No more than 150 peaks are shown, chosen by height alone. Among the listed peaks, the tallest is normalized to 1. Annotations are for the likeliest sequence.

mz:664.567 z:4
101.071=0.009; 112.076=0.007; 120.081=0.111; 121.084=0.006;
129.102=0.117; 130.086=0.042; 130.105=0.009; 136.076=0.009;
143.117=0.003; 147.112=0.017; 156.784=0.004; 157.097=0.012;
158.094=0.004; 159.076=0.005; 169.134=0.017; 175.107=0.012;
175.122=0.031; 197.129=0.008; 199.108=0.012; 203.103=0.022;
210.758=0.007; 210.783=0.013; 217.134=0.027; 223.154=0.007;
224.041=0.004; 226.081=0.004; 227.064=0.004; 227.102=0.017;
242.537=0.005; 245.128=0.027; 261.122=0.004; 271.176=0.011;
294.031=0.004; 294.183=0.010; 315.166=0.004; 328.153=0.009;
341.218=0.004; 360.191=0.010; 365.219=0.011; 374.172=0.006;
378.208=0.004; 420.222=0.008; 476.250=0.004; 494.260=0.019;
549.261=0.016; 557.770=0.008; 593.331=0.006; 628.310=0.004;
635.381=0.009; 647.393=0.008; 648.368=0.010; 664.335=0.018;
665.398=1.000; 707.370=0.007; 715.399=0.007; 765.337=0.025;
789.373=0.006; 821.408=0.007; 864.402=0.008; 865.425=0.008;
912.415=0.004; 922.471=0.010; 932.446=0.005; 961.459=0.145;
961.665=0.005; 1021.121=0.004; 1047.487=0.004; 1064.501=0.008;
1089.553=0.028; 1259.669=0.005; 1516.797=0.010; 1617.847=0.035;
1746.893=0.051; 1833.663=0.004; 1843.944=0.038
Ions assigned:
- 147.112: y1
- 294.183: y2
- 365.219: y3
- 494.260: y4
- 593.331: y5
- 707.370: y6
- 821.408: y7
- 1064.501: y9
- 203.103: b2
- 129.102: y1-H2O
- 130.086: y1-NH3
- 476.250: y4-H2O
- 932.446: y8-NH3
- 1047.487: y9-NH3
- 175.107: a2
- 374.172: int EPF
- 101.071: imm Q
- 120.081: imm F
- 136.076: imm Y
- 121.084: imm F isotope
- 130.105: y1-H2O isotope
Interpretation: TTPYKHEPFTNFQDQNNVEAFK
Confidence: 90%
Modified residues: none; Elemental formula: C120H171N31O38; Monoisotopic mass: 2654.2401 Da; Explained intensity: 20%; Backbone bonds with an ion: 9 of 21; Source protein: 1-pyrroline-5-carboxylate dehydrogenase 2 (putC, P94391); Protein's organism: Bacillus subtilis; Neutral mass: 2654.239 Da; Residues whose order the peaks leave open: P3-Q13, D14-Q15

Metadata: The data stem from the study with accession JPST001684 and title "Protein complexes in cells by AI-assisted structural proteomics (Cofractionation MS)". The analysed material came from Bacillus subtilis subsp. subtilis str. 168. The sample: strain: 168. The digest was prepared with trypsin. What were the spectra measured on? Q Exactive.